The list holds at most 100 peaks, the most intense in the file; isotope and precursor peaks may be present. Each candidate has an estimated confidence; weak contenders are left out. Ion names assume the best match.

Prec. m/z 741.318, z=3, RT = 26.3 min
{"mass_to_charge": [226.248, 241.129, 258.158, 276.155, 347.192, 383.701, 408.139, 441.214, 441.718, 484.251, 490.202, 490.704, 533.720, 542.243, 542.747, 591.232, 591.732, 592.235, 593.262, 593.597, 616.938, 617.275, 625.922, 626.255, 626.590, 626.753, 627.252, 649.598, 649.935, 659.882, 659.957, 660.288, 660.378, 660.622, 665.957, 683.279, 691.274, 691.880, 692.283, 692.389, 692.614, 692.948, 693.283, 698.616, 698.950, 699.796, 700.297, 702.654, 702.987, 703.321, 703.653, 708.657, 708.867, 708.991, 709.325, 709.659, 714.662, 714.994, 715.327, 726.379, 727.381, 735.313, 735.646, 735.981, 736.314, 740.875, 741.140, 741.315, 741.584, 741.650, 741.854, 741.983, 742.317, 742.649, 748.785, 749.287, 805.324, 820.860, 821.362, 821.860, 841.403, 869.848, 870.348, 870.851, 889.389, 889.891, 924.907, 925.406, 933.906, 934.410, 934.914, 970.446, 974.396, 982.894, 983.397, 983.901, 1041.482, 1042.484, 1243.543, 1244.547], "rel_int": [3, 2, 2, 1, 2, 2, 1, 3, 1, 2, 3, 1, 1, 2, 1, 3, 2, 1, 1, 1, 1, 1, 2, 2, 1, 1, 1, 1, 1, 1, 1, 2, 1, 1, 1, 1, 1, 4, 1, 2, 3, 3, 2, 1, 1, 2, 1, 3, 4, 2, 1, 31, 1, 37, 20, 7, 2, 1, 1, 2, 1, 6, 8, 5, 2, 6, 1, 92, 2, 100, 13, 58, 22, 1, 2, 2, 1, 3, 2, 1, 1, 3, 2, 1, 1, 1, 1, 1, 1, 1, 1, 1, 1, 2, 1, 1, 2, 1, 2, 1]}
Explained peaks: y2 +EK at 276.155, y3 +A at 347.192, y4 +H at 484.251, y6 +LE at 726.379, y7 +D at 841.403, y8 +E at 970.446, y9 +A at 1041.482, y11 +SD at 1243.543, y17++ at 982.894, b2 +TR at 258.158, b8++ at 490.202, b9++ +S at 533.720, b10++ +D at 591.232, b12++ +AE at 691.274, b13++ +D at 748.785, b14++ +L at 805.324, b15++ +E at 869.848, y17-H3PO4++ at 933.906, b2-NH3 at 241.129, b7-H3PO4++ at 383.701, b8-H3PO4++ at 441.214, b10-H3PO4++ at 542.243, b13-H3PO4++ at 699.796, b15-H3PO4++ at 820.860, b16-H3PO4++ at 889.389, b17-H3PO4++ at 924.907, parent-H3PO4+++ at 708.657, parent-H2O+++ at 735.313, parent+++ at 741.315, b8-H3PO4++ 13C at 441.718, b8++ 13C at 490.704, b10-H3PO4++ 13C at 542.747, b10++ 13C at 591.732, b10++ 13C2 at 592.235, b13-H3PO4++ 13C at 700.297, parent-H3PO4+++ 13C at 708.991, parent-H3PO4+++ 13C2 at 709.325, parent-H3PO4+++ 13C3 at 709.659, y6 13C at 727.381, parent-H2O+++ 13C at 735.646, parent-H2O+++ 13C2 at 735.981, parent-H2O+++ 13C3 at 736.314, parent+++ 13C at 741.650, parent+++ 13C2 at 741.983, parent+++ 13C3 at 742.317, b13++ 13C at 749.287, b15-H3PO4++ 13C at 821.362, b15-H3PO4++ 13C2 at 821.860, b15++ 13C at 870.348, b15++ 13C2 at 870.851, b16-H3PO4++ 13C at 889.891, b17-H3PO4++ 13C at 925.406, y17-H3PO4++ 13C at 934.410, y17-H3PO4++ 13C2 at 934.914, y17++ 13C at 983.397, y17++ 13C2 at 983.901, y9 13C at 1042.484, y11 13C at 1244.547
Top candidate: TRPGRES(ph)DSDAEDLEHAEK
Match confidence: 99%
Modified residues: phosphorylation on S7 | Elemental formula: C85H137N28O40P | Calculated mass: 2220.9284 Da | Share of listed intensity explained: 85% | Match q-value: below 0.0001

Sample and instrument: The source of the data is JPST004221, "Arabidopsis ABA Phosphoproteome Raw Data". Organism of origin: Arabidopsis thaliana. Sample details: strain: Col-0; genotype: wild type; material: root; treatment: abscisic acid (ABA); dose: 50 µM; time: 0 min; extract: phosphopeptide enrichment (HAMMOC). The protease used was trypsin. Instrument: Q Exactive; fragmentation: HCD.